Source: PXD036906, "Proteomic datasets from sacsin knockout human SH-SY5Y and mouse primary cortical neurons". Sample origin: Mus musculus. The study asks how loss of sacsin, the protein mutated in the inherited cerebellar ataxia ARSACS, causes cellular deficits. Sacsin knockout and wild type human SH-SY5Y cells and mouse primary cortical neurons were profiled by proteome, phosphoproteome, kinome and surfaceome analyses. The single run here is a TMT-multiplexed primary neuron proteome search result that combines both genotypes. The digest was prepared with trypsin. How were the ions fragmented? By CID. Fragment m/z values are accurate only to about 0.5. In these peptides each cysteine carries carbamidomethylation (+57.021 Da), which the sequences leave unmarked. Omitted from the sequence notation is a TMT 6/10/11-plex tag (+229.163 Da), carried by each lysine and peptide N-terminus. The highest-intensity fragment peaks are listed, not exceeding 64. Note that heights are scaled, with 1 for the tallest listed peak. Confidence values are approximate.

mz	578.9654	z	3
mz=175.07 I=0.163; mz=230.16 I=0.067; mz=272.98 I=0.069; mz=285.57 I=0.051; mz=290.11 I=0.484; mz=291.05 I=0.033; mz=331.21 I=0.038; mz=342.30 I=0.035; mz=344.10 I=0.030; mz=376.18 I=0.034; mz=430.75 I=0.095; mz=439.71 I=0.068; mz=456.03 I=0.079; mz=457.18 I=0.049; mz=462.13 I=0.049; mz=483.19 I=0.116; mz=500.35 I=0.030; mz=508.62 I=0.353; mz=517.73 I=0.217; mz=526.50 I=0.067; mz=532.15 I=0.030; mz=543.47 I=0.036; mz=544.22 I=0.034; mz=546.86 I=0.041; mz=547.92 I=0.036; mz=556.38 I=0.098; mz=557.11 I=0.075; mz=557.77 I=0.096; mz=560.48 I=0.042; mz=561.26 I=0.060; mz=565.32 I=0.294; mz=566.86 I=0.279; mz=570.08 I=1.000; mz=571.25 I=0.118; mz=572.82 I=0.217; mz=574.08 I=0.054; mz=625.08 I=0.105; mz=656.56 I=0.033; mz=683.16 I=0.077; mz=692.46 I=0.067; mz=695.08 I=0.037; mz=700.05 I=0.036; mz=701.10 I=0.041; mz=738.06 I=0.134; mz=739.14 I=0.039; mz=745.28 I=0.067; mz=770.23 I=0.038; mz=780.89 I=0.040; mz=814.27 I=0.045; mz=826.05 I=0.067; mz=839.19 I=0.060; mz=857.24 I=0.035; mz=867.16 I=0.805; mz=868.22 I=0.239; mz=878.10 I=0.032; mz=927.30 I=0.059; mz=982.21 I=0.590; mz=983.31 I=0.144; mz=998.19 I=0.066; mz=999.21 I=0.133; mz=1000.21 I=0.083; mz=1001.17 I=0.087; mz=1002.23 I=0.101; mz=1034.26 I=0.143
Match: NSSGSSESSLPNLAR
Conf.: 0.99
Formula: C67[13C]4H120N21[15N]O28; Theoretical neutral mass: 1733.8747 Da; Cleavages seen: 7 of 14; Source protein: AP2-associated protein kinase 1 (Aak1, Q3UHJ0); Protein's organism: Mus musculus; Order not shown by the fragments: S2-E7, P11-L13
Ion assignments:
175.07	y1
344.10	b1
430.75	b7-H2O++
439.71	b7++
456.03	y4-NH3
483.19	b8++
517.73	b9-H2O++
557.11	b4-H2O
570.08	y5
571.25	y5 13C
572.82	precursor-H2O+++
683.16	y6
745.28	b13++
770.23	y7
780.89	b14++
857.24	y8
878.10	b7
1034.26	b9-H2O